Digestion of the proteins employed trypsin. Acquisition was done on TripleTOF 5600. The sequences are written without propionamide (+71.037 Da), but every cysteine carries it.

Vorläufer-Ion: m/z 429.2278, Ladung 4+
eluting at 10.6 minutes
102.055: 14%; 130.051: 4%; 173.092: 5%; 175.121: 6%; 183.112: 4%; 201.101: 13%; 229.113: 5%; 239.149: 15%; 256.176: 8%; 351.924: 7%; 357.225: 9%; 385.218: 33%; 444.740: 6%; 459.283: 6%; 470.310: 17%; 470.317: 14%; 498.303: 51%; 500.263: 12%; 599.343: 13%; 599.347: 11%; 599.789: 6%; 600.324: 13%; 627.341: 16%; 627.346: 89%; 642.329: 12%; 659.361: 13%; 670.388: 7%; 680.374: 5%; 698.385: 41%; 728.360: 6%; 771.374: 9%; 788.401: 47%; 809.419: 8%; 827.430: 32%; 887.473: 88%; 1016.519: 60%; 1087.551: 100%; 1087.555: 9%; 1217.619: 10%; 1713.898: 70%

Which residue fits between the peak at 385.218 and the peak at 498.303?
That is a gap of 113.085, so it matches leucine or isoleucine (L/I) (residue mass 113.084).

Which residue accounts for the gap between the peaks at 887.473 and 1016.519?
A residue mass of 129.043, that of glutamate (E), matches the observed gap of 129.046.

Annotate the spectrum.
* 102.055 = immonium E
* 175.121 = y1
* 239.149 = b2-NH3
* 256.176 = b2
* 357.225 = a3
* 385.218 = b3
* 459.283 = y3
* 470.310 = a4
* 498.303 = b4
* 599.789 = y10-H2O^2+
* 627.346 = b5
* 642.329 = y5-NH3
* 659.361 = y5
* 670.388 = a6
* 680.374 = b6-H2O
* 698.385 = b6
* 771.374 = y6-NH3
* 788.401 = y6
* 809.419 = b7-H2O
* 827.430 = b7
* 887.473 = y7
* 1016.519 = y8
* 1087.551 = y9
* 1713.898 = parent

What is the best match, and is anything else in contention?
VRELEAEVEAEQRR 99%

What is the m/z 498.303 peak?
mz=498.303; ion=b4; description=the first 4 residues (VREL), charge 1+

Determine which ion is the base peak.
m/z 1087.551 corresponds to y9, i.e. the last 9 residues (AEVEAEQRR), charge 1+.